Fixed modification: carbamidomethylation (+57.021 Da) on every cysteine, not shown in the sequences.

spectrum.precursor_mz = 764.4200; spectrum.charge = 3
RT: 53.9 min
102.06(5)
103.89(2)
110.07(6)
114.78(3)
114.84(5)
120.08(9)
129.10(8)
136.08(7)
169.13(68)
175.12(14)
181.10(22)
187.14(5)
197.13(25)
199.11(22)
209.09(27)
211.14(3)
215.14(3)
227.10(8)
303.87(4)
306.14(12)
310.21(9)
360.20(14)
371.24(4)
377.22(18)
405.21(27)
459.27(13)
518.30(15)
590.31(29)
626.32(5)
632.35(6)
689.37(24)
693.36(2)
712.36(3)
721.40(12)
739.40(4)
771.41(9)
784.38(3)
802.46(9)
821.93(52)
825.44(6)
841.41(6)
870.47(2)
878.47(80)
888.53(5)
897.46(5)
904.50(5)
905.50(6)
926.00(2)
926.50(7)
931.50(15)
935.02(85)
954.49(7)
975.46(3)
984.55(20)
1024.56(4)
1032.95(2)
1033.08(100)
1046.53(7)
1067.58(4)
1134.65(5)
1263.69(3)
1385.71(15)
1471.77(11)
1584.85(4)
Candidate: EPPVLITRPLEDQ[Deamidated]LVMVGQR [confident]
Modified residues: deamidation on Q13
Chemical formula: C101H171N27O31S
Intensity explained: 83%
Bond coverage: 16 of 19
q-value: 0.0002
Fragment assignments:
* 1033.08 = y18++
* 935.02 = y16++
* 878.47 = y15++
* 169.13 = internal PV-CO
* 821.93 = y14++
* 590.31 = y5
* 405.21 = b4-H2O
* 209.09 = b2-H2O
* 197.13 = internal PV
* 689.37 = y6
* 199.11 = a2
* 984.55 = y17++
* 518.30 = b5-H2O
* 931.50 = y8
* 1385.71 = y12
* 175.12 = y1
* 360.20 = y3
* 459.27 = y4
* 306.14 = b3-H2O
* 721.40 = y19+++
* 1471.77 = b13-H2O
* 310.21 = internal PVL
* 771.41 = y13++
* 802.46 = y7
* 227.10 = b2
* 1046.53 = y9
* 926.50 = y16-NH3++
* 187.14 = internal IT-CO
* 888.53 = b8-H2O
* 102.06 = a1
* 1024.56 = y18-NH3++
* 1584.85 = b14-H2O
* 371.24 = internal ITR
* 211.14 = internal PL
* 215.14 = internal IT
* 926.00 = y16-H2O++
* 693.36 = y12++

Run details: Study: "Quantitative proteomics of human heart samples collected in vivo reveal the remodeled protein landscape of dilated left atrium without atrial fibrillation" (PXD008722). The sample comes from Homo sapiens. Conditions of this sample: material: right atrium biopsy; clinical group: mitral valve regurgitation; fraction: 7. The digesting enzyme was trypsin. MS2 spectra: HCD, acquired on Q Exactive.